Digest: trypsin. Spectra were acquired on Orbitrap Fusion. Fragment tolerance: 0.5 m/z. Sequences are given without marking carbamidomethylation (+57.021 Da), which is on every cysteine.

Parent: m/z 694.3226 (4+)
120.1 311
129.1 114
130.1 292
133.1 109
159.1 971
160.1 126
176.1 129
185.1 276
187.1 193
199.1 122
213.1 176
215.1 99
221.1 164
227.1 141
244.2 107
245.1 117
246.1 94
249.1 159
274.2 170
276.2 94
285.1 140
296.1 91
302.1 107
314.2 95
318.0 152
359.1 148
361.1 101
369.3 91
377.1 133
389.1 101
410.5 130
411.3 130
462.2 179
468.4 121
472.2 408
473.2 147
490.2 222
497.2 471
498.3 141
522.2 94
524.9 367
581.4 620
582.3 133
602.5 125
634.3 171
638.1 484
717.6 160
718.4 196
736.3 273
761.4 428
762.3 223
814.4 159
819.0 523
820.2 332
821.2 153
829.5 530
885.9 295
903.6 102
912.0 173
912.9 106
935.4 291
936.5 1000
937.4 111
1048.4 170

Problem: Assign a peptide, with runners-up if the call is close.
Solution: FTWSWDEWDSCLLLDGEHPRPK
Estimated confidence: 99%

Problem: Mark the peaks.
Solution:
  244.2 y(2) +PK
  497.2 y(4) +PR
  634.3 y(5) +H
  935.4 y(8) +DGE
  468.4 y(8)^2
  1048.4 y(9) +L
  524.9 y(9)^2
  581.4 y(10)^2 +L
  638.1 y(11)^2 +L
  761.4 y(13)^2 +SC
  819.0 y(14)^2 +D
  912.0 y(15)^2 +W
  249.1 b(2) +FT
  522.2 b(4) +WS
  129.1 y(1)-H2O
  130.1 y(1)-NH3
  227.1 y(2)-NH3
  221.1 a(2)
  120.1 F immonium
  159.1 W immonium
  498.3 y(4)+i